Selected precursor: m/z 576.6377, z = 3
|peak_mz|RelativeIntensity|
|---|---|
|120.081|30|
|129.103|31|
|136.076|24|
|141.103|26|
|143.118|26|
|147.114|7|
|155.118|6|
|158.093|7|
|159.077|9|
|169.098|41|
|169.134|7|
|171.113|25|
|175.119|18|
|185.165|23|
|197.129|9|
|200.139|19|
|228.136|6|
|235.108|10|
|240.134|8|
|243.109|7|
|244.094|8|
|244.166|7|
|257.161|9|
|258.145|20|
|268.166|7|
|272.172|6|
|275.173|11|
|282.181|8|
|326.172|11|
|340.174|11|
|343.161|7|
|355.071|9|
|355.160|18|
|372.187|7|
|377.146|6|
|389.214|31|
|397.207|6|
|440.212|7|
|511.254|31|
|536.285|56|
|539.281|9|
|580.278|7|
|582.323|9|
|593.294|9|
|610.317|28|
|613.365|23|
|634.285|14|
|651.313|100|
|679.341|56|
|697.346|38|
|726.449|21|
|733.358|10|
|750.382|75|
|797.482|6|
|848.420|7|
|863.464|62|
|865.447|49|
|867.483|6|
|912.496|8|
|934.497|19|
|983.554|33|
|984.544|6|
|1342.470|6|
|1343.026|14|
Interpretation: APVENVSPALVDFNQK
ID confidence: high, 98%
Elemental formula: C77H122N20O25
Backbone bonds with an ion: 14 of 15
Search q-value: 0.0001
Taxon: Verticillium dahliae
Observed mass: 1726.891 Da
Order taken from the database: A1-P2
Explained peaks: [(147.114, "y1"), (275.173, "y2"), (389.214, "y3"), (536.285, "y4"), (651.313, "y5"), (750.382, "y6"), (863.464, "y7"), (934.497, "y8"), (169.098, "b2"), (268.166, "b3"), (397.207, "b4"), (511.254, "b5"), (610.317, "b6"), (697.346, "b7"), (865.447, "b9"), (129.103, "y1-H2O"), (257.161, "y2-H2O"), (258.145, "y2-NH3"), (372.187, "y3-NH3"), (634.285, "y5-NH3"), (733.358, "y6-NH3"), (593.294, "b6-NH3"), (679.341, "b7-H2O"), (848.420, "b9-NH3"), (141.103, "a2"), (582.323, "a6"), (169.134, "int. PV-CO"), (197.129, "int. PV"), (243.109, "int. NQ"), (244.094, "int. EN"), (282.181, "int. PAL"), (326.172, "int. PVE"), (343.161, "int. VEN"), (377.146, "int. DFN"), (440.212, "int. PVEN"), (539.281, "int. PVENV"), (120.081, "imm F")]

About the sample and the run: The biological source of the sample is Verticillium dahliae JR2. The sample: strain: JR2; material: mycelium; medium: potato dextrose medium; time: 72 h growth; extract: GFP-Trap affinity pull-down. Enzyme used for proteolysis: trypsin. The spectra were recorded on Q Exactive HF. Charge deconvolution was applied to those fragments whose charge was readable.